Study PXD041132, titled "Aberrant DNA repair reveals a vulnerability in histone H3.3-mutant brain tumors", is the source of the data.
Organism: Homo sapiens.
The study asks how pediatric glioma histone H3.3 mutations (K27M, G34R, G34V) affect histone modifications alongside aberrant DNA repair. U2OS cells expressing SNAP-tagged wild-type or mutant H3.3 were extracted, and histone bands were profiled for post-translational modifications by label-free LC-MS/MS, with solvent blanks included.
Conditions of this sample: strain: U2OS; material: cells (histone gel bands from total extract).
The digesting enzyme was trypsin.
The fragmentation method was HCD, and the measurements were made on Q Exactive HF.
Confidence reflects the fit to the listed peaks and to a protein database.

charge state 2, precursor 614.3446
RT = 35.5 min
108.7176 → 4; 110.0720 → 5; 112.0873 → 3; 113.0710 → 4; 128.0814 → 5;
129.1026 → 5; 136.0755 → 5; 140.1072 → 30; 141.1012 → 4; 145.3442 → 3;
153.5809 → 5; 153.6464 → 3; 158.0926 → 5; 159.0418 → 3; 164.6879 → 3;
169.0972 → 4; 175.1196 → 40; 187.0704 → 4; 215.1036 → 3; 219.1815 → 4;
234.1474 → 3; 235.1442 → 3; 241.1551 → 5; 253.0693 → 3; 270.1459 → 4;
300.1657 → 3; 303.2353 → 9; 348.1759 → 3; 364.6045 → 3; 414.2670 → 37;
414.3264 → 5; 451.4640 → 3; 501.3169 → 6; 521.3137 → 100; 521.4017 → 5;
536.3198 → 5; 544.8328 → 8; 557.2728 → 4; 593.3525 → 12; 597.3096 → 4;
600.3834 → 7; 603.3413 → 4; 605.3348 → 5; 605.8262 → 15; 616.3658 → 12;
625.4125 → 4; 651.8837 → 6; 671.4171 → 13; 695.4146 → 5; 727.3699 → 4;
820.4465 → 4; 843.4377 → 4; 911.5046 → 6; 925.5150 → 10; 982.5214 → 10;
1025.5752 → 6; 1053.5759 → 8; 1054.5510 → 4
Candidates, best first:
1) ADVDRAVK[+56.0262]AAR	fairly high, 90%
Elemental formula: C51H90N18O17; Calculated monoisotopic mass: 1226.6731 Da; Backbone bonds with an ion: 8 of 10; Species: Homo sapiens; Neutral mass: 1226.675 Da; Order not fixed by the main ion series: A1-D2, V3-D4
Peak identities: 521.3137: y9^2 | 175.1196: y1 | 414.2670: y7^2 | 605.8262: parent-NH3^2 | 671.4171: y6 | 925.5150: y8-NH3 | 982.5214: b9 | 1053.5759: b10 | 600.3834: y5 | 501.3169: y4 | 1025.5752: a10 | 911.5046: b8 | 605.3348: parent-H2O^2 | 158.0926: y1-NH3 | 727.3699: b7 | 187.0704: b2 | 557.2728: b5 | 215.1036: internal-DV | 112.0873: immonium R-NH3 | 300.1657: y3-NH3